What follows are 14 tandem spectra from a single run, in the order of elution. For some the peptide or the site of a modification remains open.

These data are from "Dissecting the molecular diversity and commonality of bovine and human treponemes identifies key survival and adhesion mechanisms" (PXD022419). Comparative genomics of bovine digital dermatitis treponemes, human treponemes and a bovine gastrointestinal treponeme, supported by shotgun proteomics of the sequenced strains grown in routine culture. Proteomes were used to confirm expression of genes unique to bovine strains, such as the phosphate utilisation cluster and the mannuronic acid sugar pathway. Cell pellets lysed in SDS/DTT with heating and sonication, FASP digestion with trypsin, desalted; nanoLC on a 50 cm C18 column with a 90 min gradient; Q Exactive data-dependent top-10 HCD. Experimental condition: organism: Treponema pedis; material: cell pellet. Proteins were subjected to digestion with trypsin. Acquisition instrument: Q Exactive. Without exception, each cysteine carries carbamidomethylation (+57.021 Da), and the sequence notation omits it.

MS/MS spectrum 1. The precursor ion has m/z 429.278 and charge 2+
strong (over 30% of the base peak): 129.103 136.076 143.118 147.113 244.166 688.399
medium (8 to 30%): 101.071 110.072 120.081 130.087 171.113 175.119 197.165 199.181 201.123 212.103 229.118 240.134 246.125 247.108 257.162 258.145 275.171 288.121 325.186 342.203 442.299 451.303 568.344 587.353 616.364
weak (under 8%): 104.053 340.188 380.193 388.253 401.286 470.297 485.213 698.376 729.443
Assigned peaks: [(147.113, "y1 +K"), (275.171, "y2 +Q"), (388.253, "y3 +I"), (616.364, "y5 +DL"), (729.443, "y6 +I"), (470.297, "b4"), (129.103, "y1-H2O"), (130.087, "y1-NH3"), (257.162, "y2-H2O"), (258.145, "y2-NH3"), (340.188, "b3-NH3"), (442.299, "a4"), (101.071, "Q immonium")]
Peptide call: KIDLIQK (95%)
Modified residues: none; Monoisotopic mass: 856.5382 Da; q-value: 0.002

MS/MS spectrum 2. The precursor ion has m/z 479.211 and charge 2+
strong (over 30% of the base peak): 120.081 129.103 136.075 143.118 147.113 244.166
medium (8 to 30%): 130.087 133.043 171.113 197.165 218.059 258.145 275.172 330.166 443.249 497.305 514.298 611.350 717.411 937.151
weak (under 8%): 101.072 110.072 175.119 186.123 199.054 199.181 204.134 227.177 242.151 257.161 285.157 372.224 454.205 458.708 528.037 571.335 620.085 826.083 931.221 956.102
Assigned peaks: none
Peptide call: unassigned

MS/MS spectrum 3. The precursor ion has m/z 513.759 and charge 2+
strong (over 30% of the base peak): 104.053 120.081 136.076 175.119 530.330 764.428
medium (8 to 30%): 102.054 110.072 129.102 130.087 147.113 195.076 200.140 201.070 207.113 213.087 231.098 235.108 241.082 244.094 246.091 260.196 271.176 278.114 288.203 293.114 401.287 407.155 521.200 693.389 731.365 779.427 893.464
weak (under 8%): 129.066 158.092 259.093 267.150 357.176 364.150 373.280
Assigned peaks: none
Peptide call: unassigned

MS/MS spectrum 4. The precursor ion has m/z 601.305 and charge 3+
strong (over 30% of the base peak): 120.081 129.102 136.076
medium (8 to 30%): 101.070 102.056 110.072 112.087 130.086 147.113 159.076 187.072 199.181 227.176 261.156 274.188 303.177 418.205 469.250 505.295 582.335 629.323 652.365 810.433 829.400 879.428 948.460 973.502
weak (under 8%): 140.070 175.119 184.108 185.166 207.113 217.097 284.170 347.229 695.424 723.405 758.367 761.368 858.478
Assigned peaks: none
Peptide call: unidentified

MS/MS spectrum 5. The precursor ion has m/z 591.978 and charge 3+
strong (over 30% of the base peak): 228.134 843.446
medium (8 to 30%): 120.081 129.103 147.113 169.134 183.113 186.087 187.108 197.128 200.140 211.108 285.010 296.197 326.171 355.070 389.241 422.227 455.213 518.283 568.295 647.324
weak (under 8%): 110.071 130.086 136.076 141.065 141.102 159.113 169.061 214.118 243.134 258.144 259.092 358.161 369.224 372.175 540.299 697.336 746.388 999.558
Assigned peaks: [(147.113, "y1 +K"), (228.134, "b2 +VQ"), (843.446, "b7"), (129.103, "y1-H2O"), (130.086, "y1-NH3"), (211.108, "b2-NH3"), (200.140, "a2")]
Peptide call: VQNIIQM(ox)IDNSQNLK (45%)
Looks chimeric with: LNIPVEELEK/2 at m/z 592.33, with y3 389.241, y4 518.283, y5 647.324, y6 746.388

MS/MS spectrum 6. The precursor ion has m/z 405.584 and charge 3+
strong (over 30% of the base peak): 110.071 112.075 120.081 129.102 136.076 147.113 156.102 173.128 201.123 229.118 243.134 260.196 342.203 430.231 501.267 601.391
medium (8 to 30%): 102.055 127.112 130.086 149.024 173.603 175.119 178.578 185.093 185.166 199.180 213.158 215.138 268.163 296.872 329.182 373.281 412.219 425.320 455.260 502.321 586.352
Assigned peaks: none
Peptide call: no reliable match

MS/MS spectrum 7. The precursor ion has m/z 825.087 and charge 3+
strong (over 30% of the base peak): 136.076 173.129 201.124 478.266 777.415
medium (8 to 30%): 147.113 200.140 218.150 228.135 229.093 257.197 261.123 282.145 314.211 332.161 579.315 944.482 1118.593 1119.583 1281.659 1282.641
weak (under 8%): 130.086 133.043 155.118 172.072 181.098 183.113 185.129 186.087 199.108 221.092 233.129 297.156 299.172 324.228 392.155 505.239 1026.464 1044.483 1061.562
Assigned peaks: none
Peptide call: unassigned

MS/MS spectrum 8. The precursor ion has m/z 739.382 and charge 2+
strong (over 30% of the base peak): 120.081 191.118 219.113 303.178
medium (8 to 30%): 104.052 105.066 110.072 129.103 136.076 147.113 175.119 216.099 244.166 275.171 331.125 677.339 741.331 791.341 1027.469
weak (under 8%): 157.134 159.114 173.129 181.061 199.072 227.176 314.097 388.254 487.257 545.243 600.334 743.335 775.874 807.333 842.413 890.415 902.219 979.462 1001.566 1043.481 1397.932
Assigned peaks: [(147.113, "y1 +K"), (244.166, "y2 +P"), (487.257, "y4 +DQ"), (600.334, "y5 +I"), (216.099, "b2 +SQ"), (331.125, "b3 +D"), (129.103, "y1-H2O"), (199.072, "b2-NH3"), (314.097, "b3-NH3"), (120.081, "F immonium")]
Peptide call: SQDFSSLIIDQPK (90%)
Modified residues: none; Monoisotopic mass: 1476.7460 Da; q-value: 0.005

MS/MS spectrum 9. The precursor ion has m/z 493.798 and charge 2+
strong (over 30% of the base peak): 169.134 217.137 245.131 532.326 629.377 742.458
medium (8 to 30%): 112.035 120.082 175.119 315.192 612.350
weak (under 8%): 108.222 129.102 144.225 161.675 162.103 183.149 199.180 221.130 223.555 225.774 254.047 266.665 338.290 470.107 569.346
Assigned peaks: [(175.119, "y1 +R"), (532.326, "y4 +PFI"), (266.665, "y4^2+"), (629.377, "y5 +P"), (315.192, "y5^2+"), (742.458, "y6 +I"), (245.131, "b2 +IM"), (612.350, "y5-NH3"), (217.137, "a2"), (120.082, "F immonium")]
Peptide call: IMIPPFIR (75%)

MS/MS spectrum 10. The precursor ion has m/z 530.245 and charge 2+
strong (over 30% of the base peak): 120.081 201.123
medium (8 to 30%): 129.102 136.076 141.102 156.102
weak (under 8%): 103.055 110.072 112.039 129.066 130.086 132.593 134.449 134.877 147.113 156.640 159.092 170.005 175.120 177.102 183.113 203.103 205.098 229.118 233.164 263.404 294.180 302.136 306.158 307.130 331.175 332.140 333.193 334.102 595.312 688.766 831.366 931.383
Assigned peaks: none
Peptide call: none found

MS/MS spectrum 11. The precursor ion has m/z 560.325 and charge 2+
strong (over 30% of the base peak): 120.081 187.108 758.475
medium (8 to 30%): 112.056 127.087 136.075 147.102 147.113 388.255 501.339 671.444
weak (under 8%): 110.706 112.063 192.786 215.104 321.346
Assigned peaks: [(147.113, "y1 +K"), (388.255, "y4 +AGL"), (501.339, "y5 +I"), (671.444, "y7 +GI"), (758.475, "y8 +S"), (215.104, "b2 +DV"), (187.108, "a2"), (120.081, "F immonium")]
Peptide call: DVFSGIIAGLK (50%) / DVFSGLIAGLK (50%)
These differ only by I and L, which have the same mass.

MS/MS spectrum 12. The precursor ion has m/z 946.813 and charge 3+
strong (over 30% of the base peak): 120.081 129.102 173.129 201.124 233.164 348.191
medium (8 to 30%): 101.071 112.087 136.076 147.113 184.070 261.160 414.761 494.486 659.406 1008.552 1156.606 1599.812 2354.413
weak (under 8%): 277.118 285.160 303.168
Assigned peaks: [(147.113, "y1 +K"), (659.406, "y6"), (1008.552, "y9 +EGY"), (1599.812, "y14"), (201.124, "b2 +TV"), (348.191, "b3 +F"), (129.102, "y1-H2O"), (173.129, "a2"), (233.164, "FI-CO internal"), (261.160, "FI internal"), (277.118, "FE internal"), (120.081, "F immonium"), (136.076, "Y immonium")]
Peptide call: TVFIFDSEDGKPFTVFEGYTANILK (90%)
Modified residues: none; Monoisotopic mass: 2837.4164 Da; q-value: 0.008

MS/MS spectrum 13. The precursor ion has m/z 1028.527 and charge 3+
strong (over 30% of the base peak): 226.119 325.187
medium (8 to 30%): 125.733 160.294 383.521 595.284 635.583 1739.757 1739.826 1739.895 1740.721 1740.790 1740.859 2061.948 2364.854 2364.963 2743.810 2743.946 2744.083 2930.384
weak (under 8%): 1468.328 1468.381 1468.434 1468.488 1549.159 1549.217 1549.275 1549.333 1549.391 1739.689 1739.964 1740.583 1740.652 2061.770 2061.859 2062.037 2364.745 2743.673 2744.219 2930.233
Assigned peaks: none
Peptide call: no peptide assigned

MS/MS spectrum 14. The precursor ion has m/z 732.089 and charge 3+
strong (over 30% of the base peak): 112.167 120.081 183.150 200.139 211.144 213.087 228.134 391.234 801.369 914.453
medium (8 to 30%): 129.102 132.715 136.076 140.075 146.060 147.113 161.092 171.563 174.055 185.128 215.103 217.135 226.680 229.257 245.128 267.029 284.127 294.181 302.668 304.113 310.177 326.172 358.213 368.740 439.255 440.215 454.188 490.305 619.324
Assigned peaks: [(147.113, "y1 +K"), (294.181, "y2 +F"), (391.234, "y3 +P"), (490.305, "y4 +V"), (228.134, "b2 +NL"), (129.102, "y1-H2O"), (200.139, "a2"), (326.172, "PDL internal"), (439.255, "PDLI internal"), (440.215, "LNPD internal"), (120.081, "F immonium")]
Peptide call: NLNIESIAALNPDLILVPFK (85%)
Modified residues: none; Monoisotopic mass: 2193.2409 Da; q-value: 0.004